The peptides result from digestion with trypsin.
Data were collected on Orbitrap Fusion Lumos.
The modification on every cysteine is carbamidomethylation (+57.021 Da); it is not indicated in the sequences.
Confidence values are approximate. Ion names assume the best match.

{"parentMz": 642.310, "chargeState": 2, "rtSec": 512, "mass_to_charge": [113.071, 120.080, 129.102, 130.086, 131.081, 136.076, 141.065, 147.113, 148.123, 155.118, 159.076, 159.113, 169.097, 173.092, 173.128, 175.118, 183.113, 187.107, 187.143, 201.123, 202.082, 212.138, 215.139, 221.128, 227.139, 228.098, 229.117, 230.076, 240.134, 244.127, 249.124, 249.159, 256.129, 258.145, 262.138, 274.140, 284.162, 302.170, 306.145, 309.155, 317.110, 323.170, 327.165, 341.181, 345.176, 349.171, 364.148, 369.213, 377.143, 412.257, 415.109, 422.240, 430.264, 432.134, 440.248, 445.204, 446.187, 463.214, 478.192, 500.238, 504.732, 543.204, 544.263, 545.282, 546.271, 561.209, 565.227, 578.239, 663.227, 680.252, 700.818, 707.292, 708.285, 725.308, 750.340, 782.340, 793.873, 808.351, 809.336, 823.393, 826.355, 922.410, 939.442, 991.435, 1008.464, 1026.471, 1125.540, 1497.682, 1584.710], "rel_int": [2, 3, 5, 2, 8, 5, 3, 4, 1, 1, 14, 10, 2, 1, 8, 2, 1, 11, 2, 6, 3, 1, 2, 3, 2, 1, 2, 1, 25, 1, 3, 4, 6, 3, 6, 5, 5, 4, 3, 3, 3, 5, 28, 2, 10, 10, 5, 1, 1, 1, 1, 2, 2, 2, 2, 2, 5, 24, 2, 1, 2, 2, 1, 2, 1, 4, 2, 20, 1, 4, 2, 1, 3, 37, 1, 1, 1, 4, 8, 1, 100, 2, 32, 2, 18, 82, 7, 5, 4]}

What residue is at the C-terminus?
K, lysine.

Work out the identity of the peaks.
[(826.36, "y7"), (1026.47, "y9"), (725.31, "y6"), (939.44, "y8"), (327.17, "b4-H2O"), (240.13, "b3-H2O"), (463.21, "y4"), (578.24, "y5"), (1008.46, "y9-H2O"), (159.08, "b2"), (187.11, "internal SV"), (159.11, "internal SV-CO"), (345.18, "b4"), (349.17, "y3"), (173.13, "internal SI-CO"), (809.34, "y7-NH3"), (131.08, "a2"), (1125.54, "y10"), (201.12, "internal SI"), (256.13, "internal SVS-H2O"), (262.14, "y2"), (274.14, "internal SVS"), (364.15, "internal TFD"), (284.16, "internal SIT-H2O"), (129.10, "y1-H2O"), (446.19, "y4-NH3"), (147.11, "y1"), (561.21, "y5-NH3"), (808.35, "y7-H2O"), (302.17, "internal SIT"), (258.15, "b3"), (221.13, "internal TF-CO"), (141.07, "b2-H2O"), (120.08, "F immonium"), (317.11, "internal DNS"), (202.08, "internal NS"), (249.12, "internal TF"), (708.29, "y6-NH3"), (440.25, "b5-H2O"), (169.10, "internal SV-H2O"), (445.20, "y4-H2O"), (478.19, "internal TFDN"), (215.14, "internal IT"), (922.41, "y8-NH3"), (504.73, "y9-H2O 2+"), (187.14, "internal IT-CO"), (130.09, "y1-NH3"), (432.13, "internal DNSD"), (377.14, "internal FDN"), (707.29, "y6-H2O"), (230.08, "internal DN"), (183.11, "internal SI-H2O"), (244.13, "y2-H2O")]

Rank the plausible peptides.
ASVSITFDNSDK
Match confidence: very high